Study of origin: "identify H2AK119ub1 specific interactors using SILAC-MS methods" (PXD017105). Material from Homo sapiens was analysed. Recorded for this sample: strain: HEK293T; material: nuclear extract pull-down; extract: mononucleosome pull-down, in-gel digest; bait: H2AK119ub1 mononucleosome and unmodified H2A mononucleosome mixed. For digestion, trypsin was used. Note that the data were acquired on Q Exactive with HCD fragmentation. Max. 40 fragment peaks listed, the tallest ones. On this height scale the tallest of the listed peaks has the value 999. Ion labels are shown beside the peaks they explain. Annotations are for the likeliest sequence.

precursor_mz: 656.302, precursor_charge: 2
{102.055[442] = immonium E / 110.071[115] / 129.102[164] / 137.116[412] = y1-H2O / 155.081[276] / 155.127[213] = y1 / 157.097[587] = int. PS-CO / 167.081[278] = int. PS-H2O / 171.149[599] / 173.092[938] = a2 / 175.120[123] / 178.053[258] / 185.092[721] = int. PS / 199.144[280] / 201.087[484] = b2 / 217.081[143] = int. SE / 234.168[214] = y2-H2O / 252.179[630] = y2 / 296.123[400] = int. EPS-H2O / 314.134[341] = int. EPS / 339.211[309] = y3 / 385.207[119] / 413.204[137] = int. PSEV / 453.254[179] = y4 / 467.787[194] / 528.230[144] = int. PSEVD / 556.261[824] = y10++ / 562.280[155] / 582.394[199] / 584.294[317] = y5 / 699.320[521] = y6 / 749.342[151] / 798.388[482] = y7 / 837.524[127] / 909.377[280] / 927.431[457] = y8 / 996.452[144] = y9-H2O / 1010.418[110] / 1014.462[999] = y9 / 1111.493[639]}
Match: AEPSEVDMNSPK[+8.0142]
Confidence: 0.99
Intensity explained: 73%; Cleavages seen: 10 of 11; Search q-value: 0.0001; Protein: Nucleolar RNA helicase 2 (DDX21, Q9NR30); Measured neutral mass: 1310.589 Da; Order not fixed by the main ion series: A1-E2